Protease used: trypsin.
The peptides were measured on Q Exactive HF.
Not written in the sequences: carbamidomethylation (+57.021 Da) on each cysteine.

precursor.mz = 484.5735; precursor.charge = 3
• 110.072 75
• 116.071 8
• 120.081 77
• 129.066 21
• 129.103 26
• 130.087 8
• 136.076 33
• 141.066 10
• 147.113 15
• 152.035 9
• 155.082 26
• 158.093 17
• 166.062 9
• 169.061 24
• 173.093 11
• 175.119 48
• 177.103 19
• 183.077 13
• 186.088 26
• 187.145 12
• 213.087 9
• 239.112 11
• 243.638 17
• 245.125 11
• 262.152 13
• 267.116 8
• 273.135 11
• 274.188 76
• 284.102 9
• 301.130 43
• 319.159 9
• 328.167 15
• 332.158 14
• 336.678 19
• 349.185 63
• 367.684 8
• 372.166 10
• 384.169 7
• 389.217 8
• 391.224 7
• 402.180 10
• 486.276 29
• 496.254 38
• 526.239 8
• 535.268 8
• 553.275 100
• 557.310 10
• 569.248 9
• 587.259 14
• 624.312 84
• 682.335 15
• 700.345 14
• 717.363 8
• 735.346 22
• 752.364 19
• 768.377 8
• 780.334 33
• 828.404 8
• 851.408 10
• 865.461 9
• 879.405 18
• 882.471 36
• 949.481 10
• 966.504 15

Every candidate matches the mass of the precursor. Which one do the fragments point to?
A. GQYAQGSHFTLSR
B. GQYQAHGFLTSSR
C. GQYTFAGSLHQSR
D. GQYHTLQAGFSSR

Option D.

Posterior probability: 99%
Marked peaks:
- 553.275: y5
- 624.312: y6
- 120.081: imm(F)
- 110.072: imm(H)
- 349.185: y3
- 175.119: y1
- 301.130: int YH
- 496.254: y4
- 136.076: imm(Y)
- 186.088: b2
- 169.061: b2-NH3
- 735.346: y7-NH3
- 129.066: int AG
- 158.093: a2
- 682.335: b6-H2O
- 966.504: y9
- 332.158: y3-NH3
- 700.345: b6
- 587.259: b5
- 262.152: y2
- 245.125: y2-NH3
- 273.135: int YH-CO
- 402.180: int YHT
- 949.481: y9-NH3
- 569.248: b5-H2O
- 865.461: y8
- 828.404: b7
- 535.268: y5-H2O
- 367.684: y7-H2O(2+)
- 384.169: int YHT-H2O